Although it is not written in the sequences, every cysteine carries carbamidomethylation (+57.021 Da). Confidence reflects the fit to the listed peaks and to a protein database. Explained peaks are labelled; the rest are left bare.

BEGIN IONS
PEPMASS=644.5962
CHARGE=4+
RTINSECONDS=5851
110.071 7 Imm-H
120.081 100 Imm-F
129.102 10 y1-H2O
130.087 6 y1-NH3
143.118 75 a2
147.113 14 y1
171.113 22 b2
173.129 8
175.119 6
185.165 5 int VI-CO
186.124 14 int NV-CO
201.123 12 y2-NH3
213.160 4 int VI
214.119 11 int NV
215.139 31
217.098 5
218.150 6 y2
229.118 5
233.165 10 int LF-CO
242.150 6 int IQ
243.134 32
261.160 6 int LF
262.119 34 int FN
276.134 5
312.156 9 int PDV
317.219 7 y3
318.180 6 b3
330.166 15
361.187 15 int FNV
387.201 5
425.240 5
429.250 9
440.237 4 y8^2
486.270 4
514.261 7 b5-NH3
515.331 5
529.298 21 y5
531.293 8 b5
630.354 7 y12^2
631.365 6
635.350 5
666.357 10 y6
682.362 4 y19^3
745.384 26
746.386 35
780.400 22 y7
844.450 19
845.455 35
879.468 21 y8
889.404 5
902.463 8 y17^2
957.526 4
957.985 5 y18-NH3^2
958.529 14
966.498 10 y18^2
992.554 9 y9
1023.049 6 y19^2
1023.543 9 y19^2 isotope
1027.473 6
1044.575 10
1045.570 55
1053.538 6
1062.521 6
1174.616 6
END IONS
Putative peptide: GLFNVIQGDRDTGPLLVNHPDVAK
How sure: secure, 99%
Other possibilities: none
PTMs: none; Calculated monoisotopic mass: 2574.3554 Da; Precursor error: +0.1 ppm; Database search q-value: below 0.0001; Order taken from the database: G1-L2, N4-V5, G8-T12, G13-L15, P20-D21
Probable second peptide in the scan: LESLVDDLVQR (2+), giving y1 175.119, b2 243.134, b3 330.166, y4 515.331, y6 745.384, y7 844.450, y9 1044.575

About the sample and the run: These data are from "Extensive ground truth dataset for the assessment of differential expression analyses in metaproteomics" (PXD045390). enzyme=trypsin. Fragmentation was carried out by HCD, with Orbitrap Exploris 480 as the instrument.